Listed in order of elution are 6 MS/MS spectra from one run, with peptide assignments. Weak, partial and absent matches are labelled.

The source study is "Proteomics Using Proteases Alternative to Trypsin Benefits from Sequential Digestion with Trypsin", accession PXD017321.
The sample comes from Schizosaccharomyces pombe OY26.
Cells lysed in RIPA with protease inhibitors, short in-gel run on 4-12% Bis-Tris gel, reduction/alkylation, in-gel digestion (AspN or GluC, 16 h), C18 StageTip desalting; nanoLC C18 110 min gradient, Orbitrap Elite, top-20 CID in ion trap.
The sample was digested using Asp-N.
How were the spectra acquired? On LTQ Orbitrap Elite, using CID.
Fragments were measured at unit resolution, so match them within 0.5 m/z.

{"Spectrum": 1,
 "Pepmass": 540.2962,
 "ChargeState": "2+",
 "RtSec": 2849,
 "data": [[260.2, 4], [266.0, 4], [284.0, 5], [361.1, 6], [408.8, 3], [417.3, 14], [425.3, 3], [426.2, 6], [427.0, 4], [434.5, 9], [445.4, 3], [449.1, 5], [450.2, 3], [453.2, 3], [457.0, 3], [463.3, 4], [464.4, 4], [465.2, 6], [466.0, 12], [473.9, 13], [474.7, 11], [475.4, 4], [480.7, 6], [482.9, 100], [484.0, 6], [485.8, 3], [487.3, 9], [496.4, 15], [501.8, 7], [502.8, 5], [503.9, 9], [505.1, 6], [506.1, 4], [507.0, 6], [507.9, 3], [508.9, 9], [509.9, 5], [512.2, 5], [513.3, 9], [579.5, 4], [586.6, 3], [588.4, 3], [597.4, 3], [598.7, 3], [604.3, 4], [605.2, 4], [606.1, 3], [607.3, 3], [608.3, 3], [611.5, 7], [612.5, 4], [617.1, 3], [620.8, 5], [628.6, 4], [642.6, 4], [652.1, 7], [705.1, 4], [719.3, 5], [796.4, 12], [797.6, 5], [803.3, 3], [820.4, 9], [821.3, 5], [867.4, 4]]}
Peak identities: y9 2+ at 482.9, y9-H2O 2+ at 473.9, y7 at 796.4, b8 at 820.4, y8 2+ at 434.5, y5 at 611.5, y3 at 361.1, y7 M+1 at 797.6, b7 at 719.3, b8 M+1 at 821.3, b3 at 284.0, y2 at 260.2, b3-H2O at 266.0, y8 at 867.4, b8-NH3 at 803.3
Call: DPAGQHLTKI - very high
Protein's organism: Schizosaccharomyces pombe; Precursor neutral mass: 1078.578 Da

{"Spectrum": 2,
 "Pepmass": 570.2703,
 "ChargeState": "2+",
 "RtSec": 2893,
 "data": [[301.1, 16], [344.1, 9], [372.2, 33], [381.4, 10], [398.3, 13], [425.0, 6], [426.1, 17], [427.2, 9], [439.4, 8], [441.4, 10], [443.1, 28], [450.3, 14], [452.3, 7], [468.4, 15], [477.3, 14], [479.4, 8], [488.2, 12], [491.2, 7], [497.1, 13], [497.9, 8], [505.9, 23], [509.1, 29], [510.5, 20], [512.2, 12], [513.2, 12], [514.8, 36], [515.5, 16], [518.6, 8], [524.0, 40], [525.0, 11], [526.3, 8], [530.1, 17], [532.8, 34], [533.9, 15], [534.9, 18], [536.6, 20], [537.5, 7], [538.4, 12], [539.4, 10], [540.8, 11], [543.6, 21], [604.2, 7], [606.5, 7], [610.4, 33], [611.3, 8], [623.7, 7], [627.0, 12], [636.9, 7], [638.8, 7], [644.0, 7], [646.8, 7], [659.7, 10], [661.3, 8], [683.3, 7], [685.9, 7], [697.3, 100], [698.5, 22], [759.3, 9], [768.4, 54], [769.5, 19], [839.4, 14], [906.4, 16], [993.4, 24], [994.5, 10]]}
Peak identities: y7 at 697.3, y8 at 768.4, b11 2+ at 532.8, b4 at 372.2, y6 at 610.4, y5 at 509.1, b5 at 443.1, b10 at 993.4, y7 M+1 at 698.5, y8 M+1 at 769.5, b5-NH3 at 426.1, b6 at 530.1, b3 at 301.1, b9 at 906.4, y9 at 839.4, y10 2+ at 477.3, b6-H2O at 512.2, b10 M+1 at 994.5, a4 at 344.1, b8 at 759.3, y6 M+1 at 611.3, y5-H2O at 491.2, b5-H2O at 425.0
Call: DANAASTKFSAG - very high
Protein's organism: Schizosaccharomyces pombe; Precursor neutral mass: 1138.526 Da

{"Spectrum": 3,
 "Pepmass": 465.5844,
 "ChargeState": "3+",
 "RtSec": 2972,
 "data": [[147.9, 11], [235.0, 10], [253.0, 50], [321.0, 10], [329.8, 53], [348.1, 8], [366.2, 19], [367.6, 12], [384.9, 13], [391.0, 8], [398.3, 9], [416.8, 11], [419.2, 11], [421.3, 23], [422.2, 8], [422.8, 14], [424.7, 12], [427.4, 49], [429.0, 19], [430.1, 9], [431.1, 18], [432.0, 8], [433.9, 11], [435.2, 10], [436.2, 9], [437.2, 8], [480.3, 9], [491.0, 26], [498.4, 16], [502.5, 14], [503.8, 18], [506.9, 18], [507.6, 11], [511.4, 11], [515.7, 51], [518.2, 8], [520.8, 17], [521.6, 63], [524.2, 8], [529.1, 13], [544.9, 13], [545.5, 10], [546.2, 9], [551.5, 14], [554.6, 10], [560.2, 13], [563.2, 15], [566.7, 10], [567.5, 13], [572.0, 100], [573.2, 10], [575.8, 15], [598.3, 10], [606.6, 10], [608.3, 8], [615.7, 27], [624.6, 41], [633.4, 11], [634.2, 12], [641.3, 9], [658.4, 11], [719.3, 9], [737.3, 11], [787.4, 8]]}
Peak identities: y9 2+ at 572.0, y5 2+ at 329.8, y8 2+ at 515.7, b2 at 253.0, y10 3+ at 427.4, b10 2+ at 624.6, b3 at 366.2, b8 2+ at 503.8, b9 2+ at 560.2, y5 at 658.4, y1 at 147.9, b6 at 737.3, y4 at 545.5, b4 at 480.3, y6 at 787.4, b3-H2O at 348.1, b5 at 608.3
Call: DHLNQEIRLKE - very high
Protein's organism: Schizosaccharomyces pombe; Precursor neutral mass: 1393.731 Da

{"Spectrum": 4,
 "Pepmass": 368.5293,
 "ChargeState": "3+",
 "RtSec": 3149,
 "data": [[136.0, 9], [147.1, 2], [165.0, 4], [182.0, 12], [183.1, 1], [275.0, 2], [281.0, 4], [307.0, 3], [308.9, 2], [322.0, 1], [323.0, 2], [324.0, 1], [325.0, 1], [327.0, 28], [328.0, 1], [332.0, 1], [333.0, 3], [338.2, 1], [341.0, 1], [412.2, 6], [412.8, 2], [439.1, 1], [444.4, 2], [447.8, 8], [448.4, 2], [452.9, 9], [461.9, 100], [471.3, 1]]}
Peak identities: b8 2+ at 461.9, y1 at 182.0, b8-H2O 2+ at 452.9, imm(Y) at 136.0, b7 2+ at 412.2, y2 at 281.0
Call: DTEKHIVVY - high
Protein's organism: Schizosaccharomyces pombe; Precursor neutral mass: 1102.566 Da

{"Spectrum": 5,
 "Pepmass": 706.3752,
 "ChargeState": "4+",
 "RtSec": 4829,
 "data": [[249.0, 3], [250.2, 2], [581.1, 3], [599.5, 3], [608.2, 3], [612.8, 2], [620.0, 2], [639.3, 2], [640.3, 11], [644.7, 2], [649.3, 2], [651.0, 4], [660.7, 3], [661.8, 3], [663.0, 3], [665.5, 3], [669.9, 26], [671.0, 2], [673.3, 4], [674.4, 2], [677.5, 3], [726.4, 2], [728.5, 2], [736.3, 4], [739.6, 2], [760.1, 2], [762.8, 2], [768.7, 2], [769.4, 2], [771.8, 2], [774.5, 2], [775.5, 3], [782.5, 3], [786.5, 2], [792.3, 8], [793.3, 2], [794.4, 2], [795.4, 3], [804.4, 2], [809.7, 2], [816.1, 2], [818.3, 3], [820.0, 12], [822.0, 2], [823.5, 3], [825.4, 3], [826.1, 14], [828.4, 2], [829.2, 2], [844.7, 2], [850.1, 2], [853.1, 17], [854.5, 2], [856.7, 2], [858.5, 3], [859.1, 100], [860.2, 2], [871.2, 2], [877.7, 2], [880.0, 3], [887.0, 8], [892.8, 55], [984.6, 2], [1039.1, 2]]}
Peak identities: b16 2+ at 892.8, y11 2+ at 669.9, y6 at 640.3, b5 at 599.5, y7 at 769.4
Call: LKRSNRTAAQTASVWNRIERAAAHD - moderate
Precursor neutral mass: 2821.472 Da

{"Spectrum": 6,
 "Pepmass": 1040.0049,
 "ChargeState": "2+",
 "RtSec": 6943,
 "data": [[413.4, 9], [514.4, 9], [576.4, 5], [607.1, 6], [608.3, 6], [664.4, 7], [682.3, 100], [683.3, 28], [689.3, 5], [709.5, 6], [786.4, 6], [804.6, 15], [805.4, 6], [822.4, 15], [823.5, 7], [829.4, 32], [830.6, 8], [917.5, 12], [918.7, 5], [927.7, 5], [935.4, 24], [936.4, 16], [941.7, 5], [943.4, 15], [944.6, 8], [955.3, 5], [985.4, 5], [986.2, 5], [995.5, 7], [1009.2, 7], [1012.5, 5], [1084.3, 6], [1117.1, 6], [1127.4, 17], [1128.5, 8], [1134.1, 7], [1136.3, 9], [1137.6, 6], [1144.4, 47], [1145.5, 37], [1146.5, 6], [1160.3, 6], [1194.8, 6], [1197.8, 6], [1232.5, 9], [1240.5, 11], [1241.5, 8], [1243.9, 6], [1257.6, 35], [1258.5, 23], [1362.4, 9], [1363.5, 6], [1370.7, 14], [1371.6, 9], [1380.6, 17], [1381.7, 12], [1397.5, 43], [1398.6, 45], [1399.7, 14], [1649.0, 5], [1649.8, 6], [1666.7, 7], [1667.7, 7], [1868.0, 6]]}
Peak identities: y7 at 682.3, y11 at 1144.4, b12 M+1 at 1398.6, b12 at 1397.5, y11 M+1 at 1145.5, y12 at 1257.6, y8 at 829.4, y7 M+1 at 683.3, b8 at 935.4, y12 M+1 at 1258.5, b12-NH3 at 1380.6, y11-NH3 at 1127.4, b8 M+1 at 936.4, b7 at 822.4, y9 at 943.4, y13 at 1370.7, b12-NH3 M+1 at 1381.7, b8-H2O at 917.5, y12-NH3 at 1240.5, y13 M+1 at 1371.6, y5 at 514.4, b11-H2O at 1232.5, y11-NH3 M+1 at 1128.5, y12-NH3 M+1 at 1241.5, b7 M+1 at 823.5, b15 at 1666.7, b15 M+1 at 1667.7, b15-NH3 at 1649.8, y10-H2O at 1012.5
Call: DTLTDYLLNSNFPATSIHG - very high
Protein's organism: Schizosaccharomyces pombe; Precursor neutral mass: 2077.995 Da